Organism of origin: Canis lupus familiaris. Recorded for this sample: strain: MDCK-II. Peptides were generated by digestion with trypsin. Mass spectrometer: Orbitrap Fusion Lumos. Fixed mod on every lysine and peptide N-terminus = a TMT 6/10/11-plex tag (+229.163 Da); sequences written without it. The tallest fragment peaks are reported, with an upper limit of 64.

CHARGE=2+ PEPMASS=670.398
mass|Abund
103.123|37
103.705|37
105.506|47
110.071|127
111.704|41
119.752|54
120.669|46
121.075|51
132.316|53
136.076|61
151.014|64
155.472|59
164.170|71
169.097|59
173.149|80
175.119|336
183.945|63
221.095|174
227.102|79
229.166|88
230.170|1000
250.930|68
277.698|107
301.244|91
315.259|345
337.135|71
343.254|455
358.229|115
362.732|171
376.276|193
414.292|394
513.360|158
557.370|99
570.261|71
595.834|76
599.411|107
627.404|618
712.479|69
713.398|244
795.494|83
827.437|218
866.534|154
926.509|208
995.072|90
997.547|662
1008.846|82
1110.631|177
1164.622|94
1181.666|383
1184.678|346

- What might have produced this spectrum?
  IAVNPAALGER, probability 99%

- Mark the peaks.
  169.10,PA internal
175.12,y1
230.17,tag ion
315.26,a1
343.25,b1
414.29,b2
513.36,b3
599.41,a4
627.40,b4
713.40,y7
795.49,b6
827.44,y8
866.53,b7
926.51,y9
997.55,y10

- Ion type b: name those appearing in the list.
  b1, b2, b3, b4, b6 and b7.

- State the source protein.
  Disks large homolog 5 (DLG5, A0A8C0RB75), residues 1328 to 1338.

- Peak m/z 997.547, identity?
  m/z 997.547 is due to y10, that is, the last 10 residues (AVNPAALGER), charge 1+.

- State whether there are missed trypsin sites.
  Zero.